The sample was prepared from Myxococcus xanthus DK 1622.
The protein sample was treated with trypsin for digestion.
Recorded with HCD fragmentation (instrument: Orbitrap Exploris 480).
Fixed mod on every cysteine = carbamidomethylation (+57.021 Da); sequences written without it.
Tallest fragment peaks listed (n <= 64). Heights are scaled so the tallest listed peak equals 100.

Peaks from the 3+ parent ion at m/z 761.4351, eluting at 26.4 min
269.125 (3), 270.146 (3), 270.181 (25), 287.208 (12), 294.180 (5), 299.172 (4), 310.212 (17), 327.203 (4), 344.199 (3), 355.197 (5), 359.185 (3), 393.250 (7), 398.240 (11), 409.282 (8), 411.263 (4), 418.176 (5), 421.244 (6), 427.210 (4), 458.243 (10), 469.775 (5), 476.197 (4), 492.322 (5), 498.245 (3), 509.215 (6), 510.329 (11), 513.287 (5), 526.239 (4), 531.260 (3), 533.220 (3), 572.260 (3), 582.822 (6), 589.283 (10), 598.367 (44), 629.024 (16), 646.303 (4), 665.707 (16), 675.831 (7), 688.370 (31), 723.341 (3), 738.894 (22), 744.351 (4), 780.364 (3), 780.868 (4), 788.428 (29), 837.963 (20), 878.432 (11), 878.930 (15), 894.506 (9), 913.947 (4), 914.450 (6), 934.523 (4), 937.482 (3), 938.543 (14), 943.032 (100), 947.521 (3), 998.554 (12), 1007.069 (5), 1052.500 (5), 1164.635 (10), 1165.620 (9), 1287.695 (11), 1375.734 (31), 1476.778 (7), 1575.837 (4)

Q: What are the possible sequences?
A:
1. AVVQPLVVTPNPEPKDPINVR, probability 99%

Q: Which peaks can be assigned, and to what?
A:
* 270.181 = b3
* 310.212 = internal PLV
* 327.203 = internal VVQ
* 355.197 = internal EPK
* 398.240 = b4
* 409.282 = internal PLVV
* 421.244 = y7++
* 469.775 = y8++
* 510.329 = internal PLVVT
* 582.822 = y10++
* 598.367 = y5
* 688.370 = y12++
* 738.894 = y13++
* 788.428 = y14++
* 837.963 = y15++
* 894.506 = y16++
* 934.523 = y17-NH3++
* 938.543 = y8
* 943.032 = y17++
* 998.554 = y18-NH3++
* 1007.069 = y18++
* 1164.635 = y10
* 1375.734 = y12
* 1476.778 = y13
* 1575.837 = y14

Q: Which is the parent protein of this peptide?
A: Lipoprotein (MXAN_5331, Q1D1J2), residues 65 to 85.

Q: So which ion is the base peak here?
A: m/z 943.032 is due to y17++, that is, the last 17 residues (PLVVTPNPEPKDPINVR), charge 2+.

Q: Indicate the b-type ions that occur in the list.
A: b3 and b4.